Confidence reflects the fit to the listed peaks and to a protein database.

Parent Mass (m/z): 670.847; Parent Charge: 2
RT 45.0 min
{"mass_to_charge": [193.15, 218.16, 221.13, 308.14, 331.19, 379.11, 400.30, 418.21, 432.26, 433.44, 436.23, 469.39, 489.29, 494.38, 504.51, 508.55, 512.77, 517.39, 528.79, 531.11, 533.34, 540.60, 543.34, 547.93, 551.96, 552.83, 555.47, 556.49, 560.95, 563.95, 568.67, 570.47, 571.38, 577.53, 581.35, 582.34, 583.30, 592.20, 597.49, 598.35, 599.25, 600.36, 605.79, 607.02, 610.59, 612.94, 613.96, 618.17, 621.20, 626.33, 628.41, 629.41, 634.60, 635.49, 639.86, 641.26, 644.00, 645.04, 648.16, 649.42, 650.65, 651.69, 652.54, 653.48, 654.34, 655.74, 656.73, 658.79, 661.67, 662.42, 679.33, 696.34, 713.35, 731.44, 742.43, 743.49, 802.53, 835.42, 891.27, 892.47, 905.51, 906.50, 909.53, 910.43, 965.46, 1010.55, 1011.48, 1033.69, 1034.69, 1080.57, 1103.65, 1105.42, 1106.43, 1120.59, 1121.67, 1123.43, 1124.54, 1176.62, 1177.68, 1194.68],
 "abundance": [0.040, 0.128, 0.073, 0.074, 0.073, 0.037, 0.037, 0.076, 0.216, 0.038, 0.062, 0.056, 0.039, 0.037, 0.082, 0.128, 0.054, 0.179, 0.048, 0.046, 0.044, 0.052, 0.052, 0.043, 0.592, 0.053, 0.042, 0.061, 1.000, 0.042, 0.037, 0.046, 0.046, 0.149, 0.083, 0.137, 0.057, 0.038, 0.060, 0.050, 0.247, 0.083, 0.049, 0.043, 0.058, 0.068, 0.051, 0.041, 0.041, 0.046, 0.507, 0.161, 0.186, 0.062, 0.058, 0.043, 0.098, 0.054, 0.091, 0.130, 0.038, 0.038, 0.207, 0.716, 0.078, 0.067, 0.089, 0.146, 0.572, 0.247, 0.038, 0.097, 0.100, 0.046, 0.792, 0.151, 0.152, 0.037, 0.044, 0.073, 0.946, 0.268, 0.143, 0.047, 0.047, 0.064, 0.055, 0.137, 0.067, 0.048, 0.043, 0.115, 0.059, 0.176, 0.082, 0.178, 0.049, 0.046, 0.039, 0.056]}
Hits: {"GYSQYNPVTIAK": "99%"}
Monoisotopic mass: 1339.6772 Da
Ion assignments: 193.15 a2, 218.16 y2, 221.13 b2, 308.14 b3, 331.19 y3, 418.21 b4-H2O, 432.26 y4, 433.44 y4 iso1, 436.23 b4, 517.39 y9++, 551.96 y10-H2O++, 560.95 y10++, 581.35 b5-H2O, 582.34 b5-NH3, 583.30 b5-NH3 iso1, 599.25 b5, 600.36 b5 iso1, 628.41 y6, 629.41 y6 iso1, 661.67 precursor-H2O++, 696.34 b6-NH3, 713.35 b6, 742.43 y7, 743.49 y7 iso1, 892.47 b8-NH3, 905.51 y8, 906.50 y8 iso1, 909.53 b8, 910.43 b8 iso1, 1010.55 b9, 1033.69 y9, 1034.69 y9 iso1, 1103.65 y10-NH3, 1120.59 y10, 1121.67 y10 iso1, 1123.43 b10, 1124.54 b10 iso1, 1176.62 b11-H2O, 1194.68 b11

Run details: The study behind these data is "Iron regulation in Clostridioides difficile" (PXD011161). Species of origin: Clostridioides difficile 050-P50-2011. Peptides were produced with trypsin as the protease. Spectra were acquired by CID fragmentation; the instrument was LTQ Orbitrap Elite. Fragment masses are of low resolution, good to about 0.5 m/z.